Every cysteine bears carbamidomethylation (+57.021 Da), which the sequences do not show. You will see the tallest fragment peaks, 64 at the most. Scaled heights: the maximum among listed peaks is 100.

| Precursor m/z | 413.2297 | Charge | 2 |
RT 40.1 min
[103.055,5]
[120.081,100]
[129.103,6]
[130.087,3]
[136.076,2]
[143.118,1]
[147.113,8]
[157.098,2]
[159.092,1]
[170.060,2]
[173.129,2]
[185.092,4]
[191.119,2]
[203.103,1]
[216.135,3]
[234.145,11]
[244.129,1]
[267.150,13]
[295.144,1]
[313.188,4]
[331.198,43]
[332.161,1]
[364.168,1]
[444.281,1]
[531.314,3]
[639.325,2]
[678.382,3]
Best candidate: FFSIPSK, very strong
Modified residues: none | Matched intensity: 91% | Backbone bonds with an ion: 6 of 6 | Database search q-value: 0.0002 | Precursor neutral mass: 824.445 Da | Order taken from the database: none
Peak annotations: Imm-F (120.08) | y1-H2O (129.10) | y1-NH3 (130.09) | y1 (147.11) | internal-PS-CO (157.10) | internal-PS (185.09) | y2-H2O (216.14) | y2 (234.15) | a2 (267.15) | b2 (295.14) | y3-H2O (313.19) | y3 (331.20) | b3-H2O (364.17) | y4 (444.28) | y5 (531.31) | y6 (678.38)

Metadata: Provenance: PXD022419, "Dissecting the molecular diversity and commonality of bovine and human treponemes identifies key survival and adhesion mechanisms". Conditions of this sample: organism: Treponema pedis; material: cell pellet. Peptides were produced with trypsin as the protease. MS/MS acquired on Q Exactive.